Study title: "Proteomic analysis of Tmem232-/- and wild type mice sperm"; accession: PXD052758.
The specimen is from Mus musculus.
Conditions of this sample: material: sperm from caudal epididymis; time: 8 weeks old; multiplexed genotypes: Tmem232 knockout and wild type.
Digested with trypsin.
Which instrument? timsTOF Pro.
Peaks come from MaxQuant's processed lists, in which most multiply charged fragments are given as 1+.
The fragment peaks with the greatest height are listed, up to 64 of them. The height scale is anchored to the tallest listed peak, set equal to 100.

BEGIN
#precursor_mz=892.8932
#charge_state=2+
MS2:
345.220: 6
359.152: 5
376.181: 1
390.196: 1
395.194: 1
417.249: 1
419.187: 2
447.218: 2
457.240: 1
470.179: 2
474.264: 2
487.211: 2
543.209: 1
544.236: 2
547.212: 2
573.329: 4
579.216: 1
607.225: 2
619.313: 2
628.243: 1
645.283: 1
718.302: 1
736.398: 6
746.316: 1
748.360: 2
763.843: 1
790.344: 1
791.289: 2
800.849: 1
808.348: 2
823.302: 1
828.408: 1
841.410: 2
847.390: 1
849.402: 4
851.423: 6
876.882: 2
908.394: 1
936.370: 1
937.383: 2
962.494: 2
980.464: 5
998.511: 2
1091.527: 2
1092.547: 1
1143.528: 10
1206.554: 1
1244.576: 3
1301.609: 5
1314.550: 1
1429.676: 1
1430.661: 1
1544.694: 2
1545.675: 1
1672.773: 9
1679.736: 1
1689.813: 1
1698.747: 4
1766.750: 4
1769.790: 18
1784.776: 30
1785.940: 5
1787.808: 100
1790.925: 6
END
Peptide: SPFSC(+57.02)DELTESDNKR
Estimated probability: 0.90
Elemental formula: C72H113N21O30S | Theoretical neutral mass: 1783.7683 Da | Precursor error: +2.0 ppm | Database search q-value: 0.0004 | Precursor neutral mass: 1783.772 Da | Peptide ends: one end was not made by the enzyme
Fragment ions: y3 (417.249), y5 (619.313), y6 (748.360), y7 (849.402), y8 (962.494), y9 (1091.527), y10 (1206.554), y13^2 (800.849), b4 (419.187), b5 (579.216), b7 (823.302), b8 (936.370), y12-H2O^2 (718.302), y14-H2O (1679.736), precursor (1784.776)